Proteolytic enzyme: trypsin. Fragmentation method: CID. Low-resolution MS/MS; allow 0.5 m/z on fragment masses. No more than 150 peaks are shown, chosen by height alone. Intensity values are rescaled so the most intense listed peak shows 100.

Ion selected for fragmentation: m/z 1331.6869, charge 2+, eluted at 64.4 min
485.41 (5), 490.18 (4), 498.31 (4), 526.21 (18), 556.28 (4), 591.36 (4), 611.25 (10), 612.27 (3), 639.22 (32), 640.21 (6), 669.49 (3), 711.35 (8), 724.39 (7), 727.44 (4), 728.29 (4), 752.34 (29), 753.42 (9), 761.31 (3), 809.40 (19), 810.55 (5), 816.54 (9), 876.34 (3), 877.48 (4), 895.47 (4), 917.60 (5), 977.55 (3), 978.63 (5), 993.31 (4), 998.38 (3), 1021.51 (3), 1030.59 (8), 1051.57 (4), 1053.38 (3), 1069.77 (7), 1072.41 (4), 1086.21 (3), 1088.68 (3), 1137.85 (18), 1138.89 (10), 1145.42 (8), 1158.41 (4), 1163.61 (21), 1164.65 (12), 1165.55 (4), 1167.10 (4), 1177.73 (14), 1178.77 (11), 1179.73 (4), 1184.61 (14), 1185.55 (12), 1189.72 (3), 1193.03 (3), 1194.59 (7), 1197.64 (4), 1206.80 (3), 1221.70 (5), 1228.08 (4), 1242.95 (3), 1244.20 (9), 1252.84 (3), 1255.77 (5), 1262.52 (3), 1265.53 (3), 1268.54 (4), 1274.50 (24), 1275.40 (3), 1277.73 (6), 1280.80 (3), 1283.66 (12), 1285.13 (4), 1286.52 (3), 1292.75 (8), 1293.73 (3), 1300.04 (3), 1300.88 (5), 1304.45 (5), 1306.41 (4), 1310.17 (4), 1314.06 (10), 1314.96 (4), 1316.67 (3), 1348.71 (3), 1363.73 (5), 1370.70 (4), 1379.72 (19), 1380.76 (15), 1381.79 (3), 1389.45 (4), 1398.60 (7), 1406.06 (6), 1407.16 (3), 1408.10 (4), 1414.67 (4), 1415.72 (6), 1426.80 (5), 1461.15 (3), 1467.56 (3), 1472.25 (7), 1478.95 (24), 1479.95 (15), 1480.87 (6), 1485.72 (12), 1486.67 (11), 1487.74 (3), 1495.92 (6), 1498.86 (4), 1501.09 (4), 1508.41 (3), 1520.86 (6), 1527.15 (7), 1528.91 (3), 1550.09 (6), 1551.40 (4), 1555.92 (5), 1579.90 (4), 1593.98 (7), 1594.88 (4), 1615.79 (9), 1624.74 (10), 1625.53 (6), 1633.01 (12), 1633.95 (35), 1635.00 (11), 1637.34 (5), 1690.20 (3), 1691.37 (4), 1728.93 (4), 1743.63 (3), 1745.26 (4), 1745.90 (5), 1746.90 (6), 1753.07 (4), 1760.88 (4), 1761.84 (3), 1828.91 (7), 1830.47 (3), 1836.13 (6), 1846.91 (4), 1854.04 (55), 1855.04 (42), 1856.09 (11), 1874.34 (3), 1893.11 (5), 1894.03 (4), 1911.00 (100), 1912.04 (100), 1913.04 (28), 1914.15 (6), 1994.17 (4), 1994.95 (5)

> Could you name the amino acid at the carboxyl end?
Residue: lysine (K).

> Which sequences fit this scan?
DC[+57.0215]LHLLGPYDVSDFLTFLAGAPLK
Reliability: 0.99
Close rivals: -

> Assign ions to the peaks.
485.41 y5 | 498.31 a4 | 526.21 b4 | 556.28 y6 | 611.25 a5 | 639.22 b5 | 640.21 b5 iso1 | 669.49 y7 | 724.39 a6 | 752.34 b6 | 753.42 b6 iso1 | 809.40 b7 | 810.55 b7 iso1 | 816.54 y8 | 917.60 y9 | 1030.59 y10 | 1051.57 b9-18 | 1137.85 y21^2 | 1177.73 y11 | 1178.77 y11 iso1 | 1184.61 b10 | 1185.55 b10 iso1 | 1274.50 y23^2 | 1283.66 b11 | 1292.75 y12 | 1293.73 y12 iso1 | 1370.70 b12 | 1379.72 y13 | 1380.76 y13 iso1 | 1478.95 y14 | 1479.95 y14 iso1 | 1485.72 b13 | 1486.67 b13 iso1 | 1745.90 b15 | 1746.90 b15 iso1 | 1828.91 b16-18 | 1846.91 b16 | 1854.04 y17 | 1855.04 y17 iso1 | 1893.11 y18-18 | 1911.00 y18 | 1912.04 y18 iso1

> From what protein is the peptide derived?
Uncharacterized protein (CHLRE_12g503450v5, A8IJK6), residues 209 to 232.

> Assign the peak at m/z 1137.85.
m/z: 1137.85 | Ion: y21^2 | Description: the last 21 residues (HLLGPYDVSDFLTFLAGAPLK), charge 2+

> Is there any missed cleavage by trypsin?
The peptide contains none.

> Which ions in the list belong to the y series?
y5, y6, y7, y8, y9, y10, y11, y12, y13, y14, y17, y18, y21 and y23.